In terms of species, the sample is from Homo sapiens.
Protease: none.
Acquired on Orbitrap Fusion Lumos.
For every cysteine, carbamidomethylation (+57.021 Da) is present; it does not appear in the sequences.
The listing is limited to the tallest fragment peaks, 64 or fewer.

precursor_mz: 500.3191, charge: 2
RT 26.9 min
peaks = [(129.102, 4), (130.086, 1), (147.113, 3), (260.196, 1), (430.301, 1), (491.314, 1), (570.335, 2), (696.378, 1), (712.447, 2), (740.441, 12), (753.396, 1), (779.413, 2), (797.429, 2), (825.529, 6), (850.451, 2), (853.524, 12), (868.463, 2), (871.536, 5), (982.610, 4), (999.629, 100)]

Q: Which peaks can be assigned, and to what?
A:
147.11 → y1 +K
260.20 → y2 +I
430.30 → y4 +VA
871.54 → y8
570.34 → b5
740.44 → b7 +VA
853.52 → b8 +I
129.10 → y1-H2O
130.09 → y1-NH3
712.45 → a7
825.53 → a8
491.31 → prec-H2O++
999.63 → prec

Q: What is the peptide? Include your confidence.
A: KLRGDVAIK, probability 95%

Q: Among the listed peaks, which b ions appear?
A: b5, b7 and b8.